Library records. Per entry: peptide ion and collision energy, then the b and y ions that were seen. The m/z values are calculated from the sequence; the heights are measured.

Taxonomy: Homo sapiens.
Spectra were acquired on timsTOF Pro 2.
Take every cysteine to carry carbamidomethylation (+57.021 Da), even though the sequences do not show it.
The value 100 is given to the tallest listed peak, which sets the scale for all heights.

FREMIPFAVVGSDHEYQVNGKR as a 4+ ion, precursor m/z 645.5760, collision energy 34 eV
360.235(27) <y3>
387.702(39) <b6++>
433.219(23) <b3>
474.278(24) <y4>
496.755(23) <b8++>
497.259(44) <y8++>
564.260(46) <b4>
565.789(32) <y9++>
573.347(25) <y5>
623.302(24) <y10++>
666.818(24) <y11++>
677.344(100) <b5>
695.329(57) <y12++>
701.405(25) <y6>
744.863(71) <y13++>
774.397(12) <b6>
794.397(26) <y14++>
829.916(25) <y15++>
864.469(15) <y7>
903.450(17) <y16++>
921.465(23) <b7>
951.977(14) <y17++>
992.502(34) <b8>
993.511(19) <y8>
1003.975(21) <b17++>
1053.509(17) <b18++>
1091.571(20) <b9>
1130.570(32) <y9>
1245.597(20) <y10>
1332.629(7) <y11>
1389.651(10) <y12>

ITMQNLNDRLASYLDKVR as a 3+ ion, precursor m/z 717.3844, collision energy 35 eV
402.282(90) <y3>
440.748(56) <y7++>
474.238(40) <b4>
517.309(62) <y4>
543.772(37) <b9++>
588.281(43) <b5>
600.314(76) <b10++>
610.859(62) <y10++>
630.393(32) <y5>
635.832(53) <b11++>
668.373(60) <y11++>
701.365(46) <b6>
725.394(8) <y12++>
781.936(41) <y13++>
838.958(92) <y14++>
874.935(60) <b15++>
880.489(41) <y7>
902.987(82) <y15++>
938.983(29) <b16++>
951.526(26) <y8>
968.507(100) <y16++>
988.517(56) <b17++>
1019.031(93) <y17++>

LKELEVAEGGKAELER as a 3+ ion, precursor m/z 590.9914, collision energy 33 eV
242.186(33) <b2>
304.162(23) <y2>
371.229(23) <b3>
417.246(17) <y3>
430.235(30) <y8++>
484.313(19) <b4>
494.757(65) <y9++>
530.275(21) <y10++>
546.288(33) <y4>
577.824(16) <b11++>
579.809(48) <y11++>
613.343(20) <b12++>
613.356(26) <b5>
617.325(53) <y5>
644.331(42) <y12++>
700.873(36) <y13++>
712.424(17) <b6>
745.420(12) <y6>
765.394(75) <y14++>
783.461(18) <b7>
798.928(30) <b15++>
802.442(16) <y7>
829.441(100) <y15++>
859.463(28) <y8>
912.504(7) <b8>
969.525(16) <b9>
988.506(24) <y9>
1026.547(16) <b10>
1059.543(52) <y10>
1158.611(18) <y11>
1287.654(26) <y12>